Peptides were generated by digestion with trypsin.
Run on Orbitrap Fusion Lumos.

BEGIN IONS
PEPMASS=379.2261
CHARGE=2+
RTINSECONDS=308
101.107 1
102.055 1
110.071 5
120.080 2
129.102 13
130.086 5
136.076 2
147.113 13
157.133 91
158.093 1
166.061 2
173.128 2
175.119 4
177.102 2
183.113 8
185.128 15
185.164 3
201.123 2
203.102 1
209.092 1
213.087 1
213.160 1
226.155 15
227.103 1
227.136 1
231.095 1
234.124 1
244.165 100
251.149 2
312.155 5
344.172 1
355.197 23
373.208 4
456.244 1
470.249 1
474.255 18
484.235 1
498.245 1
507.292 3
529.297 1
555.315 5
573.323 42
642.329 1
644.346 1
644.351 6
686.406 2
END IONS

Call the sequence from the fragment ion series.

From precursor m/z 379.2261 and charge 2+, the neutral mass comes to 756.438 Da.

y ladder from the C-terminus, baseline water + proton = 19.018:
y1 147.113: +128.095 = K
y2 244.165: +97.052 = P
y3 373.208: +129.043 = E
y4 474.255: +101.047 = T
y5 573.323: +99.068 = V
y6 686.406: +113.083 = L/I
MH+ minus the last y ion: 71.04 = A

The peptide assignment is AIVTEPK, for which the calculated mass is 756.438 Da. The steps do not tell L from I, so the letters chosen there are not shown by the ladders.

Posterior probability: 99%
Peak assignments:
| m/z | ion |
|---|---|
| 147.113 | y1 |
| 244.165 | y2 |
| 373.208 | y3 |
| 474.255 | y4 |
| 573.323 | y5 |
| 686.406 | y6 |
| 185.128 | b2 |
| 129.102 | y1-18 |
| 130.086 | y1-17 |
| 226.155 | y2-18 |
| 227.136 | y2-17 |
| 355.197 | y3-18 |
| 456.244 | y4-18 |
| 555.315 | y5-18 |
| 157.133 | a2 |
| 173.128 | internal VT-28 |
| 183.113 | internal VT-18 |
| 185.164 | internal IV-28 |
| 201.123 | internal VT |
| 203.102 | internal TE-28 |
| 209.092 | internal EP-18 |
| 213.087 | internal TE-18 |
| 213.160 | internal IV |
| 227.103 | internal EP |
| 231.095 | internal TE |
| 101.107 | immonium K |
| 102.055 | immonium E |